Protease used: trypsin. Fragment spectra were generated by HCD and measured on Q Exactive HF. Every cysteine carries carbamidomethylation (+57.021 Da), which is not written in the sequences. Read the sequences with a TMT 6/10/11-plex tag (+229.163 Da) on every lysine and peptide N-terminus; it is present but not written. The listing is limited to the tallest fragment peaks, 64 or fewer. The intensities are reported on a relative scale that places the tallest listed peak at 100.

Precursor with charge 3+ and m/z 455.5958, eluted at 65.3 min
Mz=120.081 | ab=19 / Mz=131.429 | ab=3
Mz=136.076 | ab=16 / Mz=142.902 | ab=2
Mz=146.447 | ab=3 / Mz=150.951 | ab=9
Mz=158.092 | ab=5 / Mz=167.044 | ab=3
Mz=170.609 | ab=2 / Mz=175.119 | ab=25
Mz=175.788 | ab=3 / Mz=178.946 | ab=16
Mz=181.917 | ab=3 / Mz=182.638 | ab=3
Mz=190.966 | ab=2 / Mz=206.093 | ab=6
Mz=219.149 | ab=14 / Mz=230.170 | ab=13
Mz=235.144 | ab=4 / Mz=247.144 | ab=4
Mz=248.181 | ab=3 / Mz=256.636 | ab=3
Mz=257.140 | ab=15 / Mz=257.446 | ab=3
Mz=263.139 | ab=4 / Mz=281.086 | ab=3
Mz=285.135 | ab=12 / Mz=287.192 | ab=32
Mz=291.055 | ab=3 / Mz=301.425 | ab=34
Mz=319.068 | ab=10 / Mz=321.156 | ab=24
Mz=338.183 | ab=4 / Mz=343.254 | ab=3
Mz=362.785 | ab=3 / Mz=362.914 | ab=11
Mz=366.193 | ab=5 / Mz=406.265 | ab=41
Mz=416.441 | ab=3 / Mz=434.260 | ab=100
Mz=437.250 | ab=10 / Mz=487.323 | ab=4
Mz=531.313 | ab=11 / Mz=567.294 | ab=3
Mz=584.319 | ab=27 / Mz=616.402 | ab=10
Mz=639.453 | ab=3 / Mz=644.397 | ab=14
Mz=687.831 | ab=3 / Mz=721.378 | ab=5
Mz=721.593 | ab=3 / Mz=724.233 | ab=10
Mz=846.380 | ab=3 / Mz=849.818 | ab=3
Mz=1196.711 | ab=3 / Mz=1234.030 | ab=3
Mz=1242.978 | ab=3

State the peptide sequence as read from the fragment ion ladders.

Precursor record: m/z 455.5958 | charge 3+ | neutral mass 1363.766 Da.

The y series is read from the C-terminus and starts from water plus a proton (19.018):
y1 175.119: +156.101 = R
y2 338.183: +163.064 = Y
y3 437.250: +99.067 = V
y4 584.319: +147.069 = F
y5 721.378: +137.059 = H
MH+ exceeds the last y ion by 643.39, corresponding to residues left unassigned

b ions, from the N-terminus, starting at a proton (1.007):
b1 287.192: +286.185 = G with the terminal +229.16
b2 434.260: +147.068 = F
b3 531.313: +97.053 = P
b4 644.397: +113.084 = L/I

Match = GFPIHFVYR, mass (calc.) = 1363.760 Da. The masses do not tell L from I, so that choice is not read from the ladders.

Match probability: 99%
Matched peaks: 434.260 [b2+], 406.265 [a2+], 287.192 [b1+], 584.319 [y4+], 175.119 [y1+], 321.156 [y2-NH3+], 120.081 [Imm-F], 136.076 [Imm-Y], 257.140 [internal HF-CO], 644.397 [b4+], 219.149 [internal FV-CO], 230.170 [cleaved tag], 285.135 [internal HF], 531.313 [b3+], 616.402 [a4+], 437.250 [y3+], 721.378 [y5+], 158.092 [y1-NH3+], 247.144 [internal FV], 235.144 [internal VY-CO], 263.139 [internal VY], 338.183 [y2+], 567.294 [y4-NH3+]